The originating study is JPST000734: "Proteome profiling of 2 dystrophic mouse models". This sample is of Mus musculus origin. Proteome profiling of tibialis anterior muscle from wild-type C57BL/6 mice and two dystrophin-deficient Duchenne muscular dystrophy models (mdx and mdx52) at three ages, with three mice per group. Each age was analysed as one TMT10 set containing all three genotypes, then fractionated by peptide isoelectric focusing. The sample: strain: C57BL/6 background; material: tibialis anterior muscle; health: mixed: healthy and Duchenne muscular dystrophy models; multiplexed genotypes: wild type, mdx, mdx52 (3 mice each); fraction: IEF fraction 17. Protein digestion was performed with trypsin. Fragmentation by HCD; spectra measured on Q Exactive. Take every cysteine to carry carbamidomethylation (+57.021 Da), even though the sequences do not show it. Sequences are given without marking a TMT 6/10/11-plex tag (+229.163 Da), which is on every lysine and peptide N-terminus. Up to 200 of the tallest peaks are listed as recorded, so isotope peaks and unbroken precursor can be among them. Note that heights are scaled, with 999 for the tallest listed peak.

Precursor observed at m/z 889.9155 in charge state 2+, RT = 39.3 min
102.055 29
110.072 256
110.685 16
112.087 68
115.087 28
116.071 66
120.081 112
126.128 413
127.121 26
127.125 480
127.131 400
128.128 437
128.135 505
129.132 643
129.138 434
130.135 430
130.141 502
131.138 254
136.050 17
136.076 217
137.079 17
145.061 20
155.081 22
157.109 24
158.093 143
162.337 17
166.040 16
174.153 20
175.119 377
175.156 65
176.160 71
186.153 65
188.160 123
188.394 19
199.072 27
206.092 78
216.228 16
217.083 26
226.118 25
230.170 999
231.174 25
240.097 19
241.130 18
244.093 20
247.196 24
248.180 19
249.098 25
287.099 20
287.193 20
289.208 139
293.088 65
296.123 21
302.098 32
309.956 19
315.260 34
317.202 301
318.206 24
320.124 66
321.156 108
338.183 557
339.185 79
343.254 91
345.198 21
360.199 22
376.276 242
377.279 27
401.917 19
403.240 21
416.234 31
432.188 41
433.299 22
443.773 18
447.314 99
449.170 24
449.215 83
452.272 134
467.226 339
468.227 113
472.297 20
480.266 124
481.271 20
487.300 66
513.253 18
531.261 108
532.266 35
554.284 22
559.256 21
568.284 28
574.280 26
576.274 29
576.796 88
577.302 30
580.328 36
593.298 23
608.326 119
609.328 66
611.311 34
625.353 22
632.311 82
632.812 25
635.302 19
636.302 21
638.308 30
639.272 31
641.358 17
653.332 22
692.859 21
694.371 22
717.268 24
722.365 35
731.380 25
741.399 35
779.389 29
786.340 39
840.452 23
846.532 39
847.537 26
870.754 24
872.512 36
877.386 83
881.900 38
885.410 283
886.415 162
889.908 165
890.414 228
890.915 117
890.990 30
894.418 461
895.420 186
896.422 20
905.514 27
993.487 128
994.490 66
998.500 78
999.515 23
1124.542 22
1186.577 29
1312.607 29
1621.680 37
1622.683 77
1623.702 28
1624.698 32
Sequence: SYQNGDVFGDEYR, firm, 99%
Chemical formula: C75[13C]4H112N19[15N]O27
Share of listed intensity explained: 76%
Backbone bonds with an ion: 11 of 12
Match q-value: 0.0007
Neutral mass: 1777.816 Da
Residues whose order the peaks leave open: G9-D10
Peak annotations: 175.119 y1, 338.183 y2, 467.226 y3, 639.272 y5, 786.340 y6, 885.410 y7, 317.202 b1, 480.266 b2, 608.326 b3, 722.365 b4, 779.389 b5, 894.418 b6, 993.487 b7, 1312.607 b10, 157.109 y1-18, 158.093 y1-17, 321.156 y2-17, 449.215 y3-18, 877.386 b6-17, 289.208 a1, 452.272 a2, 580.328 a3, 694.371 a4, 889.908 precursor^2, 287.099 internal NGD, 302.098 internal GDE, 320.124 internal FGD, 449.170 internal FGDE, 102.055 imm E, 112.087 imm R-17, 120.081 imm F, 136.076 imm Y, 230.170 intact tag, 126.128 reporter, 127.121 reporter, 127.125 reporter, 127.131 reporter, 128.128 reporter, 128.135 reporter, 129.132 reporter, 129.138 reporter, 130.135 reporter, 130.141 reporter, 131.138 reporter, 137.079 imm Y+i, 231.174 intact tag+i, 318.206 b1+i, 339.185 y2+i, 468.227 y3+i, 481.271 b2+i, 609.328 b3+i, 886.415 y7+i, 890.414 precursor^2+i, 890.915 precursor^2+2i, 895.420 b6+i, 896.422 b6+2i, 994.490 b7+i